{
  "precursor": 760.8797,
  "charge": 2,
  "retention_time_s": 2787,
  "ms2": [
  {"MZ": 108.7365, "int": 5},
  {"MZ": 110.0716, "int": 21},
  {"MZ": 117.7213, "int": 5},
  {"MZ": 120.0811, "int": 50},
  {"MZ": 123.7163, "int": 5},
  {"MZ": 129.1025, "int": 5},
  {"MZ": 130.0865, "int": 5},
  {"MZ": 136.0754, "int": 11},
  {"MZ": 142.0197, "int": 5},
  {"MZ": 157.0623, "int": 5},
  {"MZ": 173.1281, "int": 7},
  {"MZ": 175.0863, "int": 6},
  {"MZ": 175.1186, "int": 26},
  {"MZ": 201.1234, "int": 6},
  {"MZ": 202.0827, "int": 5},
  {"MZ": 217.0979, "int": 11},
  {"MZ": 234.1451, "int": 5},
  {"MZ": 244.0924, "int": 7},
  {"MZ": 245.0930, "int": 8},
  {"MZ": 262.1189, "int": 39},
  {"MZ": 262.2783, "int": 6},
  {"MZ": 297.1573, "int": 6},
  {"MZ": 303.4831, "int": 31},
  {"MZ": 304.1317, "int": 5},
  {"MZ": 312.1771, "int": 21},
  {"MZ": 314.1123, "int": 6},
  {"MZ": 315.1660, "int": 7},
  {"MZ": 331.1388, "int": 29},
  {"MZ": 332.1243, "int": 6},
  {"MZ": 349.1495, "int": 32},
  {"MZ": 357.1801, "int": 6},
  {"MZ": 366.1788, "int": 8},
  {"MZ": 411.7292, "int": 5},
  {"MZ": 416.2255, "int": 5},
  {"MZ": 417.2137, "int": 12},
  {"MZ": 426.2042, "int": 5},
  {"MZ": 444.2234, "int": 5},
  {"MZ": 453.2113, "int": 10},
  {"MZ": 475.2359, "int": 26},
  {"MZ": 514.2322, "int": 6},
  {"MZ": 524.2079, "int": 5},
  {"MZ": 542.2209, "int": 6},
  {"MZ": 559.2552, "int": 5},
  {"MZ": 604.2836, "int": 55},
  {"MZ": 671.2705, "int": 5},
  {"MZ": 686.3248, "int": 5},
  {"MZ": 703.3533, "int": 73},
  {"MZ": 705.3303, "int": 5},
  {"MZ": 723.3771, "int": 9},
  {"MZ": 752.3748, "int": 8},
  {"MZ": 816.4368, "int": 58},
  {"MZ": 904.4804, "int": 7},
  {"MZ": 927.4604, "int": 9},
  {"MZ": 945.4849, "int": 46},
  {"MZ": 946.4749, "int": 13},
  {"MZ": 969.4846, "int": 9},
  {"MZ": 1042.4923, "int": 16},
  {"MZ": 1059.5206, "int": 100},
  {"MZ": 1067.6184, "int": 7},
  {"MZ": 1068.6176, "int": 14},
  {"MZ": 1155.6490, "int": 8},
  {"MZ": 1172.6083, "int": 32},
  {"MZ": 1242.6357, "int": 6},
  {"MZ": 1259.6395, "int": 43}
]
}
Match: FNSLNELVEYHR [near certain]
Mods: none
Elemental formula: C68H101N19O21
Monoisotopic mass: 1519.7419 Da
Precursor error: +1.9 ppm
Backbone bonds with an ion: 10 of 11
Protein: Growth factor receptor-bound protein 2 (drk, Q08012)
Location: 124-135
Organism: Drosophila melanogaster
Order not shown by the fragments: F1-N2
Annotated peaks: {"110.0716": "immonium H", "120.0811": "immonium F", "136.0754": "immonium Y", "173.1281": "internal SL-CO", "175.1186": "y(1)", "201.1234": "internal SL", "202.0827": "internal NS", "244.0924": "internal NE", "245.0930": "b(2)-NH3", "262.1189": "b(2)", "297.1573": "internal NSL-H2O", "312.1771": "y(2)", "315.1660": "internal NSL", "331.1388": "b(3)-H2O", "332.1243": "b(3)-NH3", "349.1495": "b(3)", "357.1801": "internal LNE", "444.2234": "b(4)-H2O", "475.2359": "y(3)", "559.2552": "b(5)-NH3", "604.2836": "y(4)", "686.3248": "y(5)-NH3", "703.3533": "y(5)", "816.4368": "y(6)", "927.4604": "y(7)-H2O", "945.4849": "y(7)", "1042.4923": "y(8)-NH3", "1059.5206": "y(8)", "1172.6083": "y(9)", "1259.6395": "y(10)"}

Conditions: The specimen is from Drosophila melanogaster. The sample: material: cultured cells; medium: Schneider's Drosophila medium; time: 48 h. Proteolytic enzyme: trypsin. Instrument: Q Exactive HF (fragmentation by HCD).